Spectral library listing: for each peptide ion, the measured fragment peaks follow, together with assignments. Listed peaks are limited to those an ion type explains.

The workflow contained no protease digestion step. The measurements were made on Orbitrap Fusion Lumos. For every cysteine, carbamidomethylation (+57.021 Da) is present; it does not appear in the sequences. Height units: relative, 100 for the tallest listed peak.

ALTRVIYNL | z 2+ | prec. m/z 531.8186
peak 132.102 60 y1
peak 136.075 34 imm. Y
peak 157.133 28 a2
peak 229.118 18 y2-NH3
peak 246.144 19 y2
peak 541.344 22 b5
peak 626.433 38 a6
peak 654.429 88 b6
peak 789.496 30 a7
peak 817.490 100 b7
peak 861.476 26 y7-NH3
peak 878.506 40 y7
peak 931.541 47 b8
Reliability: 0.99